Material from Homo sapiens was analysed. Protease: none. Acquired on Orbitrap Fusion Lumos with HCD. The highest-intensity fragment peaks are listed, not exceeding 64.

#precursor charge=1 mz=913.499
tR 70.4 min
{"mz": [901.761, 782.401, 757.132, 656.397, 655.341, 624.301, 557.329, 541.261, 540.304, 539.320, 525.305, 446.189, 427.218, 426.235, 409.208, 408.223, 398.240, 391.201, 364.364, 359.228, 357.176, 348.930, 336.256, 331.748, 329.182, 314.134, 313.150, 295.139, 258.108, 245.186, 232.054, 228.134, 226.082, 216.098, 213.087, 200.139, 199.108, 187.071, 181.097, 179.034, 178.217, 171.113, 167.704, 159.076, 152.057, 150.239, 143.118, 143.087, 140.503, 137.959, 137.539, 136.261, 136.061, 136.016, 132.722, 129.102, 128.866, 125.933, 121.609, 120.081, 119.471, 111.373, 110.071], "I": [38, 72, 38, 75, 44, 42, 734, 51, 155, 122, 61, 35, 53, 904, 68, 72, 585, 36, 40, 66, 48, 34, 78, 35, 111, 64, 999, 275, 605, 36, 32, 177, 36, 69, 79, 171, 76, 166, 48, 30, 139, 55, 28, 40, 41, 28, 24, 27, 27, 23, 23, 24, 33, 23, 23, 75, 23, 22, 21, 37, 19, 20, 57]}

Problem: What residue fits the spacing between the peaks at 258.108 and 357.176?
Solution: Peak-to-peak difference 99.068; matches valine (V), residue mass 99.068.

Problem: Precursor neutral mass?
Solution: 912.492 Da = 1 × (m/z − 1.00728).

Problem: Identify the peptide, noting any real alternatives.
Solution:
* DAAVPTNII (confident)

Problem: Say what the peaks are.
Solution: 313.15 int PTN, 426.24 int PTNI, 557.33 y(5), 258.11 b(3), 295.14 int PTN-H2O, 187.07 b(2), 540.30 y(5)-NH3, 539.32 y(5)-H2O, 329.18 a(4), 656.40 y(6), 782.40 b(8), 359.23 y(3), 357.18 b(4), 159.08 a(2), 245.19 y(2)

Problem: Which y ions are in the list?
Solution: y2, y3, y5 and y6.